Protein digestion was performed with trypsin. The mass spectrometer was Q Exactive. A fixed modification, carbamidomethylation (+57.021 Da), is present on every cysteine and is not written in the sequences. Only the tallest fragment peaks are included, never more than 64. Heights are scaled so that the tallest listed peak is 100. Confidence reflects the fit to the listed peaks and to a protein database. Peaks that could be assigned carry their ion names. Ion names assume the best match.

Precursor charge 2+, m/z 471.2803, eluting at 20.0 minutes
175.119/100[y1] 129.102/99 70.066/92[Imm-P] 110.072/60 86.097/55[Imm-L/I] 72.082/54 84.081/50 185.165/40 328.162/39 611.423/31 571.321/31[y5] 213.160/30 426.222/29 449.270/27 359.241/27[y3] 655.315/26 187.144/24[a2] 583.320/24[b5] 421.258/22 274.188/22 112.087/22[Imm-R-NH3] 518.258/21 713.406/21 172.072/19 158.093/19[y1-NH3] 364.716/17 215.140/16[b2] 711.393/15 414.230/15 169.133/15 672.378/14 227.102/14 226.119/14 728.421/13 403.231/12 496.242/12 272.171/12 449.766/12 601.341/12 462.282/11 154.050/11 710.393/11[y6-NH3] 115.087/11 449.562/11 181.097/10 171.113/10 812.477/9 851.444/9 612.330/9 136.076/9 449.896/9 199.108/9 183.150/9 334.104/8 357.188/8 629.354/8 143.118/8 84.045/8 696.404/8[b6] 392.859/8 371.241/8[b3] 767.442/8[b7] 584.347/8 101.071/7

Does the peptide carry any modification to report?
No.

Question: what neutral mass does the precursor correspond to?
Applying (m/z − 1.00728) × 2 yields 940.546 Da.

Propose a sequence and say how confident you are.
TLRPDLAR, 0.99

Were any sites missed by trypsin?
Missed sites: 0.